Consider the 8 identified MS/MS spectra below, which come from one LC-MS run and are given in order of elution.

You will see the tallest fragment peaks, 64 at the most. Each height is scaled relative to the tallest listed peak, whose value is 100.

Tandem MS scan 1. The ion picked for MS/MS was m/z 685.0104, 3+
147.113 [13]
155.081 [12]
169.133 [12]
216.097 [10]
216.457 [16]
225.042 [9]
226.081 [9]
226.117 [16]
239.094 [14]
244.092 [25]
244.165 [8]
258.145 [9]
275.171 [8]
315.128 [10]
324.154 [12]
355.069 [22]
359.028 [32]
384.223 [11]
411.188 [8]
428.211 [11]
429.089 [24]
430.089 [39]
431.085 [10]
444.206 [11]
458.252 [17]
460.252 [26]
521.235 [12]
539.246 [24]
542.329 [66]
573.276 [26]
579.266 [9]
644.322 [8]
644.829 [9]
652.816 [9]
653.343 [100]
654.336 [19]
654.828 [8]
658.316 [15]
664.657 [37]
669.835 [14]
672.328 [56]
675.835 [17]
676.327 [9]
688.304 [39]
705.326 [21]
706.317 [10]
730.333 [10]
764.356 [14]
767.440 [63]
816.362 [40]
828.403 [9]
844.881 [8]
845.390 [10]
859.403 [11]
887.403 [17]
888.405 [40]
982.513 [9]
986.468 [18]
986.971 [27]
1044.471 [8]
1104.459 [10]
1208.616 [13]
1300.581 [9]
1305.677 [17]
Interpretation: SSSVTASQPPESQPQPGLQK, 0.90
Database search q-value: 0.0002; From protein: Protein PRRC2B (Prrc2b, Q7TPM1)
Peak annotations: y1 at 147.113, b3-H2O at 244.092, y2-NH3 at 258.145, y2 at 275.171, PPE internal at 324.154, y7 2+ at 384.223, PPES internal at 411.188, b5-H2O at 444.206, PPESQ internal at 539.246, y5 at 542.329, y12-NH3 2+ at 644.829, y12 2+ at 653.343, b8-H2O at 730.333, y7 at 767.440, b9 at 845.390, y11 at 1208.616, y12 at 1305.677

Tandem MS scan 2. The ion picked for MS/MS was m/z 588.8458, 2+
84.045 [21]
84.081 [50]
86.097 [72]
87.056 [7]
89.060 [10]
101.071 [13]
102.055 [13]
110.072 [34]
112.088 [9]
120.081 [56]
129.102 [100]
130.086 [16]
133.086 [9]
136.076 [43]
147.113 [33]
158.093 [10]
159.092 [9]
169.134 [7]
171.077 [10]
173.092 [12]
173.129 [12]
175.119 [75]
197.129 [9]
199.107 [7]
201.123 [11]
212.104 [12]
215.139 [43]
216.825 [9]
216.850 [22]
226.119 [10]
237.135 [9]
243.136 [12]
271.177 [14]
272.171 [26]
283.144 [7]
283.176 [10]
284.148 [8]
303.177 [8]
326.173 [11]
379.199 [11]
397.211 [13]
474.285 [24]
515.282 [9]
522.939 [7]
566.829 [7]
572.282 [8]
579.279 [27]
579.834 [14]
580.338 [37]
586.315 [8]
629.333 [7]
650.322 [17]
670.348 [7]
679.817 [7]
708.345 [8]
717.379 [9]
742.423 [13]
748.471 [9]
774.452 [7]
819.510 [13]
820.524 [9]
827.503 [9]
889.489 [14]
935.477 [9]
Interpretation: NSRAVTIFIR, 0.99
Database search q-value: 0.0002; From protein: T-complex protein 1 subunit epsilon (Cct5, P80316)
Peak annotations: Imm-L/I at 86.097, a1 at 87.056, Imm-R-NH3 at 112.088, Imm-F at 120.081, y1-NH3 at 158.093, y1 at 175.119, y2-NH3 at 271.177, precursor-NH3 2+ at 580.338, b6 at 629.333, b7 at 742.423, y6 at 748.471, y7 at 819.510, b8 at 889.489

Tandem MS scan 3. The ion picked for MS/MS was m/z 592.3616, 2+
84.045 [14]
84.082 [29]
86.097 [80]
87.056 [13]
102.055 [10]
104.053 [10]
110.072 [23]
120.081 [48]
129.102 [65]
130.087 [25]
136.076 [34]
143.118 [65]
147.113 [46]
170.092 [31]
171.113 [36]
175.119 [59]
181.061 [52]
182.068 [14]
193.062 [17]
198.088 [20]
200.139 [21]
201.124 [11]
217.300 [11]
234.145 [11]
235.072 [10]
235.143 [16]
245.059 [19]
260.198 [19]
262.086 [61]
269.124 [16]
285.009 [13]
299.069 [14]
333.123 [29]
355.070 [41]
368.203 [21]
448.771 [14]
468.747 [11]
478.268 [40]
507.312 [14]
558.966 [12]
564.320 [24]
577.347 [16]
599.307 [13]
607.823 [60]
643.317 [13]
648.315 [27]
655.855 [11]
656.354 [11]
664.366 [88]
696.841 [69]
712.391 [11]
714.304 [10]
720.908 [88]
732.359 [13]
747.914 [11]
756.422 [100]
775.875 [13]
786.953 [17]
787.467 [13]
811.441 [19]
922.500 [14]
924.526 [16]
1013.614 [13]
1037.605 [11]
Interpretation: AVEQIRNILK, 0.90
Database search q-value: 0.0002; From protein: Splicing factor 1 (Sf1, Q64213)
Peak annotations: Imm-E-H2O at 84.045, Imm-K-NH3 at 84.082, Imm-L/I at 86.097, Imm-N at 87.056, Imm-E at 102.055, y1-H2O at 129.102, y1-NH3 at 130.087, a2 at 143.118, y1 at 147.113, b2 at 171.113, y2 at 260.198, y8 2+ at 507.312, b7 at 811.441, b8 at 924.526, y8 at 1013.614, b9 at 1037.605

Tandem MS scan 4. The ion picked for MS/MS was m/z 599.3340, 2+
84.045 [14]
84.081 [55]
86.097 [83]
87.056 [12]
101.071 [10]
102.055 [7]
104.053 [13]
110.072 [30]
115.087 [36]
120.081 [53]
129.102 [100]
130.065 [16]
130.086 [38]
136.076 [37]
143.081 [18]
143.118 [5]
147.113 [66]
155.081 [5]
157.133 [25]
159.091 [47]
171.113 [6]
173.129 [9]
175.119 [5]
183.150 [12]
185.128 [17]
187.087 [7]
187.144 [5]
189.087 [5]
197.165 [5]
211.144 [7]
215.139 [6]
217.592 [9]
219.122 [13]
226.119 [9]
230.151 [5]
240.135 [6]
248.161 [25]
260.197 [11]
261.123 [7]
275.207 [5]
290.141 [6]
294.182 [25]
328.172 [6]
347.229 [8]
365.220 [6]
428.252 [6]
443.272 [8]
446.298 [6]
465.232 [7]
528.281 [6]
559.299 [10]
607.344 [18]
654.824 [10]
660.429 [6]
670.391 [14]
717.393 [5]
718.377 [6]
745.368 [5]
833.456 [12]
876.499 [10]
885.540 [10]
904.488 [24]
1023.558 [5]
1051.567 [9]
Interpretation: SLRIAEYAFK, 0.90
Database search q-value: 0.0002; From protein: Isocitrate dehydrogenase [NAD] subunit gamma 1, mitochondrial (Idh3g, P70404)
Peak annotations: Imm-E-H2O at 84.045, Imm-K-NH3 at 84.081, Imm-L/I at 86.097, Imm-E at 102.055, Imm-F at 120.081, y1-H2O at 129.102, y1-NH3 at 130.086, Imm-Y at 136.076, y1 at 147.113, a2 at 173.129, y2 at 294.182, y3 at 365.220, y4 at 528.281, b6 at 670.391, b7 at 833.456, a8 at 876.499, b8 at 904.488, b9 at 1051.567
Likely interfering peptide: KLGEMWNNLSDNEKQPYVTK (4+), giving y2 at 248.161, y3 at 347.229, b4 at 428.252, y5 at 607.344, b6 at 745.368

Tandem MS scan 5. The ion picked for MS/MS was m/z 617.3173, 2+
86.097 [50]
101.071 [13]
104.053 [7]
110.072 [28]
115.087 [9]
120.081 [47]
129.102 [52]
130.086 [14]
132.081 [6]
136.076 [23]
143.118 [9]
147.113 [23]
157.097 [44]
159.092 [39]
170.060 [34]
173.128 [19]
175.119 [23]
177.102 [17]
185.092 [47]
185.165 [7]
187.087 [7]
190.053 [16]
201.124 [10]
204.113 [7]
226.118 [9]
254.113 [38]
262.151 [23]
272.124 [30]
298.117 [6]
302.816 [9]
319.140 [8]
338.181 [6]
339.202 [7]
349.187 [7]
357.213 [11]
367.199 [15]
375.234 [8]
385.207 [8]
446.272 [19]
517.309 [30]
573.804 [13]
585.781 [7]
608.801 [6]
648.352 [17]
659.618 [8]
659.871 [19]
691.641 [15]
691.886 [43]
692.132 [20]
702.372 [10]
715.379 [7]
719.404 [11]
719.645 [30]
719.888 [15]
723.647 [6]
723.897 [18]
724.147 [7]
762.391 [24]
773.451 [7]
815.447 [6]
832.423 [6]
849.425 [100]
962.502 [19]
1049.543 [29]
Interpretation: SPSISNMAALSR, 0.99
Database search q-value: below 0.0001; From protein: Anaphase-promoting complex subunit 1 (Anapc1, P53995)
Peak annotations: Imm-L/I at 86.097, Imm-M at 104.053, a2 at 157.097, SI-CO internal at 173.128, y1 at 175.119, b2 at 185.092, SI internal at 201.124, b3-H2O at 254.113, y2 at 262.151, b3 at 272.124, a4 at 357.213, b4-H2O at 367.199, y3 at 375.234, b4 at 385.207, y4 at 446.272, y5 at 517.309, y11 2+ at 573.804, precursor-NH3 2+ at 608.801, y6 at 648.352, y7 at 762.391, y8 at 849.425, y9 at 962.502, y10 at 1049.543

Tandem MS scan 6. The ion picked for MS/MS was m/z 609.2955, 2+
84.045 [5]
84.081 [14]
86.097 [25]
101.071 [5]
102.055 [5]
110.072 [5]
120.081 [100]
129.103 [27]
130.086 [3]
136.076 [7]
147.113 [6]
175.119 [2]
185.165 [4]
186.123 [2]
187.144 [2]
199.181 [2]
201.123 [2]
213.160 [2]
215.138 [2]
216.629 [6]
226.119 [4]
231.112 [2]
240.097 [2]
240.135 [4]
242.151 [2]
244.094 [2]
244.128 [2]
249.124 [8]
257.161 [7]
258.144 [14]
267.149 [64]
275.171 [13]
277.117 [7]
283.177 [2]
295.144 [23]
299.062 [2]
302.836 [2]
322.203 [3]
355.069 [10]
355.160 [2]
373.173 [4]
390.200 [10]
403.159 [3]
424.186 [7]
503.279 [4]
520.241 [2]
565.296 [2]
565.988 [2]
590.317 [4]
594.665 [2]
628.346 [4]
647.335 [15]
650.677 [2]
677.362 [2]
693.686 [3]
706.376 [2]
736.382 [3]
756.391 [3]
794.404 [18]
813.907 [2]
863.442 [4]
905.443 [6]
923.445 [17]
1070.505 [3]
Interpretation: FFEFGSLDQK, 0.99
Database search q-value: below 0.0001; From protein: Pumilio homolog 2 (Pum2, Q80U58)
Peak annotations: Imm-E-H2O at 84.045, Imm-K-NH3 at 84.081, Imm-L/I at 86.097, Imm-Q at 101.071, Imm-E at 102.055, Imm-F at 120.081, y1-H2O at 129.103, y1-NH3 at 130.086, y1 at 147.113, SL internal at 201.123, DQ internal at 244.094, FE-CO internal at 249.124, y2-H2O at 257.161, y2-NH3 at 258.144, a2 at 267.149, y2 at 275.171, FE internal at 277.117, b2 at 295.144, y3-NH3 at 373.173, y3 at 390.200, b3 at 424.186, y4 at 503.279, y5 at 590.317, y6 at 647.335, y7 at 794.404, y8-H2O at 905.443, y8 at 923.445, y9 at 1070.505

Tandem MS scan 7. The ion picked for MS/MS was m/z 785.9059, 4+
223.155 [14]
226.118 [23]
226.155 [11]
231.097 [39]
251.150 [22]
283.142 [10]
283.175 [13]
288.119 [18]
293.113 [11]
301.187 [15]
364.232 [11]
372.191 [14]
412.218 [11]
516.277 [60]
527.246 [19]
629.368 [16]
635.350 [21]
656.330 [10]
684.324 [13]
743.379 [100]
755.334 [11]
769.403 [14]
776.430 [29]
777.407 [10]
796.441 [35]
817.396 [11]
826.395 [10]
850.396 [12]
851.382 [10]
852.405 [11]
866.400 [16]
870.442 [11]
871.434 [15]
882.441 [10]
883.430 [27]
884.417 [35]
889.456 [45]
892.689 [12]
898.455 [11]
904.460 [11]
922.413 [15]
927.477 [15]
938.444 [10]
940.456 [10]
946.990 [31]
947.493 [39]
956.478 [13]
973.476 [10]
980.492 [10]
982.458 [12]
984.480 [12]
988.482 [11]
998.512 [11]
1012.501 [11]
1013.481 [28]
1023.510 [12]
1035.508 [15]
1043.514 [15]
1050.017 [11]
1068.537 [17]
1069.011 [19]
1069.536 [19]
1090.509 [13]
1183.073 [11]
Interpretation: NVRNDWLDLRVPIWDQDTQFLPGSQK, 0.90
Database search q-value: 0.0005; From protein: WD repeat-containing protein 74 (Wdr74, Q8VCG3)
Peak annotations: y5 at 516.277, y6 at 629.368, PIWDQD internal at 755.334, y7 at 776.430, b13 2+ at 796.441, y15-H2O 2+ at 871.434, b7 at 898.455, b15 2+ at 946.990, b15 2+ 13C at 947.493, b8 at 1013.481, b17 2+ at 1068.537

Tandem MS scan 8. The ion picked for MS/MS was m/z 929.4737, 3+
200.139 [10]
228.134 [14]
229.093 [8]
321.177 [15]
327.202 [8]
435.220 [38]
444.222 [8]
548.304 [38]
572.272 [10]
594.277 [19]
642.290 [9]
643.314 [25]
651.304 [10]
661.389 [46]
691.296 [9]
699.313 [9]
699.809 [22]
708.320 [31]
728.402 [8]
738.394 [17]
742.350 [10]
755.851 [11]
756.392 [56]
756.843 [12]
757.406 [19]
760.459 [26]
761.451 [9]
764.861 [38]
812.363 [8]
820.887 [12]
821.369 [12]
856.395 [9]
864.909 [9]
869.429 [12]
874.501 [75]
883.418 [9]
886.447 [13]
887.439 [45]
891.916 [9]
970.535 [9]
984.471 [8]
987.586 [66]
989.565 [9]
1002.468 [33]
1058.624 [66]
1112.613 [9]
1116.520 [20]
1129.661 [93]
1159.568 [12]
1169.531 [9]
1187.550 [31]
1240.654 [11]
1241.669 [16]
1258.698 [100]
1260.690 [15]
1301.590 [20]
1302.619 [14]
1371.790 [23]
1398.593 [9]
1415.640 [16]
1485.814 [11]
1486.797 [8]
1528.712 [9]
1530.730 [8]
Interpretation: EASRQALMDNANNLEAALNVLLNSSK, 0.99
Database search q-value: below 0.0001; From protein: Tudor domain-containing protein 3 (Tdrd3, Q91W18)
Peak annotations: NL-CO internal at 200.139, NL internal at 228.134, NN internal at 229.093, y3 at 321.177, LNV internal at 327.202, y4 at 435.220, b4 at 444.222, y5 at 548.304, b5 at 572.272, b11 2+ at 594.277, b12-H2O 2+ at 642.290, b6 at 643.314, b12 2+ at 651.304, y6 at 661.389, b13-H2O 2+ at 699.313, b13-NH3 2+ at 699.809, b13 2+ at 708.320, a7 at 728.402, b7-H2O at 738.394, b14-H2O 2+ at 755.851, b7 at 756.392, y7 at 760.459, b14 2+ at 764.861, b16-NH3 2+ at 856.395, b16 2+ at 864.909, b8-H2O at 869.429, y8 at 874.501, b8 at 887.439, b17-NH3 2+ at 891.916, b9-H2O at 984.471, y9 at 987.586, b9 at 1002.468, y10 at 1058.624, b10 at 1116.520, y11 at 1129.661, b11-H2O at 1169.531, b11 at 1187.550, y12-NH3 at 1241.669, y12 at 1258.698, b12 at 1301.590, y13 at 1371.790, b13-NH3 at 1398.593, b13 at 1415.640, y14 at 1485.814, b14 at 1528.712

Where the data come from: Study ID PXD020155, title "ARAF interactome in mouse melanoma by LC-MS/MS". Species of origin: Mus musculus. Digestion: trypsin. Acquisition details: instrument Q Exactive HF-X, fragmentation HCD.